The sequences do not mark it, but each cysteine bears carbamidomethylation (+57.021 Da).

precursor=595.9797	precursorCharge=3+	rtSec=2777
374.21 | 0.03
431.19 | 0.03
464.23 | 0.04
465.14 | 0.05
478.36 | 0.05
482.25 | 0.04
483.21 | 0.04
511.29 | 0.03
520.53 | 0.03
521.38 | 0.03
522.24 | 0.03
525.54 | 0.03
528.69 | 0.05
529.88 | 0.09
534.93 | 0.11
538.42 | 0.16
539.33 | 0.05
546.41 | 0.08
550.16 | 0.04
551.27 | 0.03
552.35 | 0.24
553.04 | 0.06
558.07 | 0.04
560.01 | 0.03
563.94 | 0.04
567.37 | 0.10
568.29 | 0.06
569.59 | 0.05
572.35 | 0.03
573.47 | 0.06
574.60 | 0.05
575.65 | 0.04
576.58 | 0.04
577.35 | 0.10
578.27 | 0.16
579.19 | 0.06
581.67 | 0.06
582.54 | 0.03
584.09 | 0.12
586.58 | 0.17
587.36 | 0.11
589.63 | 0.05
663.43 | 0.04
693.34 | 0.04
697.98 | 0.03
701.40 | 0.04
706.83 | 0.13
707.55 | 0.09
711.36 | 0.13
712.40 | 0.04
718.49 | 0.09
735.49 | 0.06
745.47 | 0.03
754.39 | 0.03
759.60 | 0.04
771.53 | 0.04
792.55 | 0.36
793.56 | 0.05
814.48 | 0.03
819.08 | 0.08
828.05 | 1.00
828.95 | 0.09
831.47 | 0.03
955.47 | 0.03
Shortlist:
1) LHIDMTPFLKESGNAL (prob. 0.99)
Modified residues: none
Error: +2.3 ppm
Observed mass: 1784.917 Da
Specificity: one end was not made by the enzyme
Fragment assignments: 374.21 = y4, 718.49 = y7, 831.47 = y8, 538.42 = y10++, 711.36 = b6, 955.47 = b8, 534.93 = b9++, 706.83 = b12++, 792.55 = b14++, 828.05 = b15++, 552.35 = b15+++ or y15-H2O+++, 712.40 = b6 isotope

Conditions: Conditions of this sample: run type: standard; material: synthetic tryptic peptide pool. Instrument used: Orbitrap Fusion ETD. Fragmentation used: CID. Fragment m/z values are accurate only to about 0.5. The peptides are synthetic standards.